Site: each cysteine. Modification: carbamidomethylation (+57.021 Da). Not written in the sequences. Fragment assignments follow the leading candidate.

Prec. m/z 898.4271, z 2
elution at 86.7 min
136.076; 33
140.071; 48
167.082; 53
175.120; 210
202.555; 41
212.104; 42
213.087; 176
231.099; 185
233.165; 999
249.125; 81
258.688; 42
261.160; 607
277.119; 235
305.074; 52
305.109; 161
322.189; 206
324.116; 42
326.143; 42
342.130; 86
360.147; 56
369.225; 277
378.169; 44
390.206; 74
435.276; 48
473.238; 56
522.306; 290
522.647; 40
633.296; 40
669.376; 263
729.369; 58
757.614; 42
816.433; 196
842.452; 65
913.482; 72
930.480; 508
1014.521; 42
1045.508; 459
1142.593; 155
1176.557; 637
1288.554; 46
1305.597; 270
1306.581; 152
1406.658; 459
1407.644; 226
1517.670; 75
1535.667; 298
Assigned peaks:
  175.120 y1
  322.189 y2
  435.276 y3
  522.306 y4
  669.376 y5
  816.433 y6
  930.480 y7
  1045.508 y8
  1176.557 y9
  1305.597 y10
  1406.658 y11
  1535.667 y12
  261.160 b2
  390.206 b3
  1288.554 y10-NH3
  1517.670 y12-H2O
  473.238 b4-H2O
  233.165 a2
  213.087 int ET-H2O
  231.099 int ET
  249.125 int FE-CO
  277.119 int FE
  378.169 int FET
Rank 1: LFETEMDNFFSLFR
Chance of being right: 0.99
Not ruled out: nothing close
Mods: none
Chemical formula: C84H118N18O24S
Matched intensity: 77%
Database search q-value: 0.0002
Protein match: UTP--glucose-1-phosphate uridylyltransferase (SMACR_04810, A0A8S8ZWD4)
Location: 68-81
Species: Sordaria macrospora
Observed mass: 1794.840 Da
Stretches of unproven order: L1-F2

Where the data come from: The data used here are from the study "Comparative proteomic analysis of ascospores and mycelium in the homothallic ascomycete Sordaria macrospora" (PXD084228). Sample source (organism): Sordaria macrospora. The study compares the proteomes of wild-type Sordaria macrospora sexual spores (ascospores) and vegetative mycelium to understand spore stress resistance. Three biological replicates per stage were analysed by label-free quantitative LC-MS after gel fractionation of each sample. Recorded for this sample: genotype: wild type; medium: SWG medium. Digestion of the proteins employed trypsin. Instrument: Q Exactive HF (fragmentation by HCD).